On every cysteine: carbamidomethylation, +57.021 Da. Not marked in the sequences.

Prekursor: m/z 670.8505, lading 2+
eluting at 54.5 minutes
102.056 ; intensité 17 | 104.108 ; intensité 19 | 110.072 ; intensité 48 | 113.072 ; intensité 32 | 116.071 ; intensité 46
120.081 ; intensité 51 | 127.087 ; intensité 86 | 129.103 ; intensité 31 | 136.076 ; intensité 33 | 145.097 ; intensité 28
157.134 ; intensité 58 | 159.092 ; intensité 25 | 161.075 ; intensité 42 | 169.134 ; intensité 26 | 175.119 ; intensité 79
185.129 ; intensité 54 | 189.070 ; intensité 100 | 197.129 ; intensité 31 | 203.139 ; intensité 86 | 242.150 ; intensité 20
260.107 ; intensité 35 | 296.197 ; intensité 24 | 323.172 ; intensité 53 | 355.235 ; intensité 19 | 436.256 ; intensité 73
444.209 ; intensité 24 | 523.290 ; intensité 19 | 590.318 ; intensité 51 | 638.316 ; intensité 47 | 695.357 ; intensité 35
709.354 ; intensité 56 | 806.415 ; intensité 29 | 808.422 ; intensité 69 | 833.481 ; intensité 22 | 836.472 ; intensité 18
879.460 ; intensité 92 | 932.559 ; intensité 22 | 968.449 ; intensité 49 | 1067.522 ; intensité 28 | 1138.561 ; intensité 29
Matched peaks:
| m/z | ion |
|---|---|
| 203.139 | y_2 +LA |
| 189.070 | b_2 +GM |
| 260.107 | b_3 +A |
| 695.357 | b_7 |
| 968.449 | b_10 +SDA |
| 1067.522 | b_11 +V |
| 1138.561 | b_12 +A |
| 185.129 | y_2-18 |
| 355.235 | y_4-18 |
| 161.075 | a_2 |
| 242.150 | int AVA |
| 323.172 | int PPQ |
| 436.256 | int PPQI |
| 444.209 | int QISD |
| 523.290 | int PPQIS |
| 638.316 | int PPQISD |
Potential peptides: {"GMAPPQISDAVALA": "90%"}
Modifications: none; Formula: C58H97N15O19S; Precursor error: +4.4 ppm; Explained intensity: 42%; Bond coverage: 6 of 13; Source protein: Putative Iron(III) dicitrate transport protein FecA (NITINOP_1884, A0A0S4KUJ1); Organism: Candidatus Nitrospira; Observed mass: 1339.686 Da; Peptide ends: one end was not made by the enzyme; Residues the ladder does not order: G1-M2, P4-I7, S8-A10, L13-A14

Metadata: Origin (species): Candidatus Nitrospira inopinata. Enzymatic digestion was performed using trypsin. Peptides were fragmented with HCD and the spectra were recorded on Q Exactive HF.